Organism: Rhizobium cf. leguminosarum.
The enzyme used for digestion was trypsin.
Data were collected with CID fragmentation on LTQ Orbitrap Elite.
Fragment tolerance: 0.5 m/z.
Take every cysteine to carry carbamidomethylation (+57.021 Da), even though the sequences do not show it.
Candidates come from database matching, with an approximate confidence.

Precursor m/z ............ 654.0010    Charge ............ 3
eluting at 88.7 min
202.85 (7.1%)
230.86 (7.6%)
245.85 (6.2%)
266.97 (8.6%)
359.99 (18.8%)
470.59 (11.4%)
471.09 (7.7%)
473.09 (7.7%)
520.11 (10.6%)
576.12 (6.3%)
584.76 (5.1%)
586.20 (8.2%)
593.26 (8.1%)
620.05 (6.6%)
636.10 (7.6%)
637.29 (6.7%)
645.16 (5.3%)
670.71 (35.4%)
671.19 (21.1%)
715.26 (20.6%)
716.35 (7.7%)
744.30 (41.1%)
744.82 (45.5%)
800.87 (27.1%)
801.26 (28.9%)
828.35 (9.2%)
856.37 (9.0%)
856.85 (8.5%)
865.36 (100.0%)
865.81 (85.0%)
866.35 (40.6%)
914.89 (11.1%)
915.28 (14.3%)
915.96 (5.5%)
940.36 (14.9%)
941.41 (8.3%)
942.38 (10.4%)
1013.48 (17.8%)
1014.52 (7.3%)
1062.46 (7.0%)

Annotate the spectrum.
b3: 359.99
y8 2+: 470.59
b4: 473.09
y9 2+: 520.11
y10 2+: 584.76
y12 2+: 670.71
y13 2+: 744.82
y14 2+: 801.26
y15-H2O 2+: 856.37
y15 2+: 865.36
y16 2+: 915.28
y8: 940.36
y8 M+1: 941.41

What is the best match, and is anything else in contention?
MVEIFGDEVPGHLEFIK, 0.99